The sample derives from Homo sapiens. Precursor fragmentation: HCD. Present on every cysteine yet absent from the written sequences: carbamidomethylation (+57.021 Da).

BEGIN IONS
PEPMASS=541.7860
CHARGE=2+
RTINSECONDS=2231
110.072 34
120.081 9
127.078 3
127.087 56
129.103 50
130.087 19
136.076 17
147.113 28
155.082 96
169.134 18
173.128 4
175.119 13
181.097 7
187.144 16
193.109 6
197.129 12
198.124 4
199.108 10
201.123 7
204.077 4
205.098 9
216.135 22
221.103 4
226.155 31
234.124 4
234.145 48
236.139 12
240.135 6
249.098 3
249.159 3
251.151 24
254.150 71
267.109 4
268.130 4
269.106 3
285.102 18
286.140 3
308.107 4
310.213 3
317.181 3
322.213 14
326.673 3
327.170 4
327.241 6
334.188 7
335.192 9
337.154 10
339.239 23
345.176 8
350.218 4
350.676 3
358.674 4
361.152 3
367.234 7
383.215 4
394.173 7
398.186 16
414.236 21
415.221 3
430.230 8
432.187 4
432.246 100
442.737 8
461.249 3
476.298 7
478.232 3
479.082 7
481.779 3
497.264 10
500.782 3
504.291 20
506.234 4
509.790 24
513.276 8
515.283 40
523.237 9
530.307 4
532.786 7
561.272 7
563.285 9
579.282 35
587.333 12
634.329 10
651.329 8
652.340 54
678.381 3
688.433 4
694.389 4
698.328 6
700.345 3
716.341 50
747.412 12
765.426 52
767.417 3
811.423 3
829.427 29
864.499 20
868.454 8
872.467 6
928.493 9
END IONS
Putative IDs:
1) GPVLHM[+15.9949]PTSK, very strong
Mods: oxidation on M6; Molecular formula: C47H79N13O14S; Matched intensity: 79%; Bond coverage: 9 of 9; Protein's organism: Homo sapiens; Observed mass: 1081.557 Da; Order not shown by the fragments: none
Fragment assignments:
  110.07 immonium H
  127.09 a2
  129.10 y1-H2O
  130.09 y1-NH3
  147.11 y1
  155.08 b2
  169.13 internal PV-CO
  181.10 internal PT-H2O
  197.13 internal PV
  199.11 internal PT
  216.14 y2-H2O
  226.16 a3
  234.15 y2
  236.14 b3-H2O
  251.15 internal LH
  254.15 b3
  268.13 internal PTS-H2O
  285.10 internal HM[+15.9949]
  286.14 internal PTS
  310.21 internal PVL
  317.18 y3-H2O
  326.67 y6-CH4SO++
  335.19 y3
  339.24 a4
  350.22 internal VLH
  358.67 y6++
  367.23 b4
  383.22 y7-CH4SO++
  398.19 internal LHM[+15.9949]
  414.24 y4-H2O
  415.22 y7++
  432.25 y4
  476.30 a5
  504.29 b5
  509.79 parent-CH4SO++
  513.28 y9++
  515.28 y5-CH4SO
  532.79 parent-H2O++
  561.27 y5-H2O
  579.28 y5
  587.33 b6-CH4SO
  651.33 b6
  652.34 y6-CH4SO
  698.33 y6-H2O
  716.34 y6
  765.43 y7-CH4SO
  829.43 y7
  864.50 y8-CH4SO
  872.47 b9-CH4SO
  928.49 y8